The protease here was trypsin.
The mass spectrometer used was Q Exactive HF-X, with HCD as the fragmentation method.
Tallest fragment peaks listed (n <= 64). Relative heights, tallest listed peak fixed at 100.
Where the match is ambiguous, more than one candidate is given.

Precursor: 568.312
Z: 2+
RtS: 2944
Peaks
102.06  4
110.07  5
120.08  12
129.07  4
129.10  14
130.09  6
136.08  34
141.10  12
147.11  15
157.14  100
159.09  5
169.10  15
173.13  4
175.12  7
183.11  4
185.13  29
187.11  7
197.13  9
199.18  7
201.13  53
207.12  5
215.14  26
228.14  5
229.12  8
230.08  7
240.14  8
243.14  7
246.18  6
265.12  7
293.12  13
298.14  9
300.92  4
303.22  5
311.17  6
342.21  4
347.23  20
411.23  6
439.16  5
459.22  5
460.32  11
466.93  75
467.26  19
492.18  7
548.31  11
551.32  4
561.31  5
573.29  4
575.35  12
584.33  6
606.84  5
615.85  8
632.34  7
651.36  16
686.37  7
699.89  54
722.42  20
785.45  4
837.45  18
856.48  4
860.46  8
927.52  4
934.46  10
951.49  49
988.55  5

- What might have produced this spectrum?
  ALNDFDITVK (0.99)

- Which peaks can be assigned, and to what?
  imm. F: 120.08
y1-H2O+: 129.10
y1-NH3+: 130.09
y1+: 147.11
a2+: 157.14
b2+: 185.13
y2+: 246.18
y3+: 347.23
y4+: 460.32
int. NDFD: 492.18
y5+: 575.35
y6+: 722.42
y7+: 837.45
y8-NH3+: 934.46
y8+: 951.49

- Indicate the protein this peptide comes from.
  TlyA family RNA methyltransferase (KII88_06930, A0AB35G0K6, Leuconostoc gelidum), residues 75 to 84.